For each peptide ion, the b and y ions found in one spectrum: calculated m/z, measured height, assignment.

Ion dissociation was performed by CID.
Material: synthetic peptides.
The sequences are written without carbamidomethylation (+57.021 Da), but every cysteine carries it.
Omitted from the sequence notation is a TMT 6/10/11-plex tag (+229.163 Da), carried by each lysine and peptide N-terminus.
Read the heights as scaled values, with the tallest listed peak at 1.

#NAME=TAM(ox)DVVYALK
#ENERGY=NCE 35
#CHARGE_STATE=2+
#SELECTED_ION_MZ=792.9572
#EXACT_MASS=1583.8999
mass Abundance assignment
331.218 0.09 b(1)
376.276 0.32 y(1)
402.255 0.11 b(2)
489.360 0.26 y(2)
549.290 0.05 b(3)
560.397 0.33 y(3)
627.852 0.02 y(9)++
664.317 0.60 b(4)
723.460 0.52 y(4)
763.386 0.32 b(5)
822.529 0.39 y(5)
862.454 0.27 b(6)
921.597 1.00 y(6)
1025.517 0.21 b(7)
1036.624 0.16 y(7)
1096.555 0.23 b(8)
1183.659 0.08 y(8)
1209.639 0.24 b(9)
1254.697 0.11 y(9)

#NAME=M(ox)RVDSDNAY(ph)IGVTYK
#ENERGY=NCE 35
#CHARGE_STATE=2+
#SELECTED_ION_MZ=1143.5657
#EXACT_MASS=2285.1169
mass Abundance assignment
376.276 0.16 y(1)
377.206 0.02 b(1)
533.307 0.04 b(2)
539.339 0.19 y(2)
576.799 0.01 y(7)++
612.317 0.02 y(8)++
632.375 0.04 b(3)
640.387 0.33 y(3)
669.339 0.01 y(9)++
689.289 0.02 b(9)++
739.455 0.07 y(4)
745.831 0.06 b(10)++
747.402 0.68 b(4)
770.368 0.04 y(11)++
774.342 0.02 b(11)++
796.477 0.32 y(5)
823.876 0.02 b(12)++
827.882 0.05 y(12)++
834.434 0.07 b(5)
874.400 0.05 b(13)++
877.416 0.03 y(13)++
909.561 0.21 y(6)
949.461 0.64 b(6)
955.931 0.30 b(14)++
1134.541 0.02 b(8)
1152.590 0.03 y(7)
1223.627 0.11 y(8)
1337.670 1.00 y(9)
1377.571 0.05 b(9)
1452.697 0.06 y(10)
1490.655 0.08 b(10)
1539.729 0.67 y(11)
1547.676 0.02 b(11)
1646.745 0.10 b(12)
1654.756 0.08 y(12)
1753.825 0.04 y(13)
1910.856 0.05 b(14)

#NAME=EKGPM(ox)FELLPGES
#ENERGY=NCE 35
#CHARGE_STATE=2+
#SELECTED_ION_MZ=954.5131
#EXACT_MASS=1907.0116
mass Abundance assignment
389.167 0.10 y(4)
502.251 0.03 y(5)
582.828 0.01 b(6)++
615.335 0.08 y(6)
647.349 0.16 b(7)++
703.891 0.49 b(8)++
716.471 0.02 b(2)
760.433 1.00 b(9)++
773.492 0.01 b(3)
808.960 0.03 b(10)++
837.470 0.04 b(11)++
901.992 0.20 b(12)++
1017.580 0.01 b(5)
1164.649 0.01 b(6)
1293.691 0.03 b(7)
1406.775 0.07 b(8)
1519.859 0.28 b(9)